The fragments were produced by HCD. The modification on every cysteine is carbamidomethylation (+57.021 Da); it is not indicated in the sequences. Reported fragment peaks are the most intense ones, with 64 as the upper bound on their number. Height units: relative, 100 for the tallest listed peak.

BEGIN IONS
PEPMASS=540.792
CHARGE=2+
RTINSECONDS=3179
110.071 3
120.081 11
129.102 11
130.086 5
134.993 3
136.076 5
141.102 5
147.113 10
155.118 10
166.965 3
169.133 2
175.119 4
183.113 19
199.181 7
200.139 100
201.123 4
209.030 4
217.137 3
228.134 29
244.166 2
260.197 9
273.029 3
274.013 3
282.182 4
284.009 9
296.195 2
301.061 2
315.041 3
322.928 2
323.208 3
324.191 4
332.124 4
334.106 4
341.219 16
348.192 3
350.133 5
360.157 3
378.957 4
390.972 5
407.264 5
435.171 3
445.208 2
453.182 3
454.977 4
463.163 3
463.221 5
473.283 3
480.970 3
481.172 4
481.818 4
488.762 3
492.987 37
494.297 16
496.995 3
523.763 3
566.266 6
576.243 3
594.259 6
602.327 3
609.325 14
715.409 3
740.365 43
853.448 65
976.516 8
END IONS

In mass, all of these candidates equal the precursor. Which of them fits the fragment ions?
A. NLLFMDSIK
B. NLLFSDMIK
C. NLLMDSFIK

NLLMDSFIK (C).

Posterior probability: 0.99
Explained peaks: immonium F 120.081 | y1-H2O 129.102 | y1-NH3 130.086 | y1 147.113 | a2 200.139 | b2 228.134 | y2 260.197 | b3-H2O 323.208 | b3-NH3 324.191 | int. DSF-H2O 332.124 | int. MDS 334.106 | b3 341.219 | int. SFI 348.192 | int. DSF 350.133 | int. LMD 360.157 | y3 407.264 | int. DSFI 463.221 | int. MDSF 481.172 | y4 494.297 | y5 609.325 | y6 740.365 | y7 853.448